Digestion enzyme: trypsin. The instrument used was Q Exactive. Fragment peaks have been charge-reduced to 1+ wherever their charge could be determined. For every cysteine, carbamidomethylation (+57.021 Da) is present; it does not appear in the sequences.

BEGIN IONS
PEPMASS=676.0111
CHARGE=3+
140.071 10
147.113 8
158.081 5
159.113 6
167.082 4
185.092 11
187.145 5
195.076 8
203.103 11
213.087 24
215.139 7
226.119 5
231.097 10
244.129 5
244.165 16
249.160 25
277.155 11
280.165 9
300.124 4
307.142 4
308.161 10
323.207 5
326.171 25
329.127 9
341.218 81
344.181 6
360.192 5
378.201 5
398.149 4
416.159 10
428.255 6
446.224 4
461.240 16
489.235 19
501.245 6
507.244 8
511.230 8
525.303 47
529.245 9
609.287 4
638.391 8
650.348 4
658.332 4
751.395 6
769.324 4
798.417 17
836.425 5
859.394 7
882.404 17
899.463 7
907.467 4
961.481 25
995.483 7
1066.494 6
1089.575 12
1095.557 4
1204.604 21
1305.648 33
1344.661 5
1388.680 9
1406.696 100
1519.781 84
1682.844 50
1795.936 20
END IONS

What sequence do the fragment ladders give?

Converting the precursor at m/z 676.0111 (3+) to neutral mass gives 2025.011 Da.

Start at 19.018 (water plus a proton) and follow the y series from the C-terminus:
y1 147.113: +128.095 = K
y2 244.165: +97.052 = P
y3 341.218: +97.053 = P
y4 428.255: +87.037 = S
y5 525.303: +97.048 = P
y6 638.391: +113.088 = L/I
y7 798.417: +160.026 = C(+57.02)
y8 961.481: +163.064 = Y
y9 1089.575: +128.094 = K
y10 1204.604: +115.029 = D
y11 1305.648: +101.044 = T
y12 1406.696: +101.048 = T
y13 1519.781: +113.085 = L/I
y14 1682.844: +163.063 = Y
y15 1795.936: +113.092 = L/I
From the last y ion to the whole peptide (MH+): 230.08 = a gap that could be E + T

For the b series, read from the N-terminus and start from a proton (1.007):
b2 231.097: +230.090 = a gap that could be E + T, or M + V
b3 344.181: +113.084 = L/I
b4 507.244: +163.063 = Y

From these steps alone: <230.090>LYLTTDKYCLPSPPK. Leu and Ile weigh the same, so both are written L.

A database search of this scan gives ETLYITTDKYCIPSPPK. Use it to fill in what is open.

Gap 230.090 -> ET (230.090)
Peptide mass: 2025.013 Da (calculated).

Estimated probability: 99%
Peak annotations: 147.113: y1, 167.082: internal-PS-H2O, 185.092: internal-PS, 187.145: internal-TL-CO, 203.103: a2, 213.087: b2-H2O, 215.139: internal-TL, 231.097: b2, 244.129: internal-DK, 244.165: y2, 249.160: internal-LY-CO, 277.155: internal-LY, 323.207: y3-H2O, 326.171: b3-H2O, 341.218: y3, 344.181: b3, 360.192: internal-TLY-H2O, 378.201: internal-TLY, 428.255: y4, 446.224: internal-TTDK, 489.235: b4-H2O, 507.244: b4, 525.303: y5, 638.391: y6, 751.395: y13-H2O++, 798.417: y7, 961.481: y8, 1089.575: y9, 1204.604: y10, 1305.648: y11, 1388.680: y12-H2O, 1406.696: y12, 1519.781: y13, 1682.844: y14, 1795.936: y15